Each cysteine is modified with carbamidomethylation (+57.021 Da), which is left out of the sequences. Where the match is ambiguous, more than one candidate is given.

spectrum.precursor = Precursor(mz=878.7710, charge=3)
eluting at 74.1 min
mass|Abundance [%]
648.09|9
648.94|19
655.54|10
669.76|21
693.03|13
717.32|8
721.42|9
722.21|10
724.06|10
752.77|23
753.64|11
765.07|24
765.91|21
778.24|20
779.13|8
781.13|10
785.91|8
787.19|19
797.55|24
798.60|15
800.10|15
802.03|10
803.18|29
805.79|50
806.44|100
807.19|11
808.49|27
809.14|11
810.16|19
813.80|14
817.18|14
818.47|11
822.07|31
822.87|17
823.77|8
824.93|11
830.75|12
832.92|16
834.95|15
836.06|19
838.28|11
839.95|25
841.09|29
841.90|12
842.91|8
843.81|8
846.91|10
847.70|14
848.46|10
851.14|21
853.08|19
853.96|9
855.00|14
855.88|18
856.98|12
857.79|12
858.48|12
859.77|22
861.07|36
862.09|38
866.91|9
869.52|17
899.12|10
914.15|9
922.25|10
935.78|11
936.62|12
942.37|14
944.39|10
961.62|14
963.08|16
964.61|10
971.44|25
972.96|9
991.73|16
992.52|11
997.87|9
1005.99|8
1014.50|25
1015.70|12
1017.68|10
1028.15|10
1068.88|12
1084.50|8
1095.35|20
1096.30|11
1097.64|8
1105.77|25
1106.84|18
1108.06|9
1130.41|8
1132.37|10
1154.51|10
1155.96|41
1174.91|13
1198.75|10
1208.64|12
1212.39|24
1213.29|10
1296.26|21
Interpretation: LGGPVDILHLDAHPDIYDAFEGNR
Certainty: 0.99
Lower-ranked matches: none in contention
Modified residues: none
Calculated mass: 2633.2874 Da
Cleavages seen: 7 of 23
Observed mass: 2633.291 Da
Order not fixed by the main ion series: L1-G2, G3-P4, V5-H9, L10-A12, H13-D15, D18-R24
Peak labels: 717.32 is y12(2+) | 808.49 is y7 | 822.07 is y22(3+) | 866.91 is y15(2+) | 914.15 is b17(2+) | 971.44 is y8 | 1084.50 is y9 | 1155.96 is y20(2+)

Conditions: The peptides result from digestion with trypsin. Peptide fragmentation: CID. The fragment scans are low resolution (about ±0.5 m/z).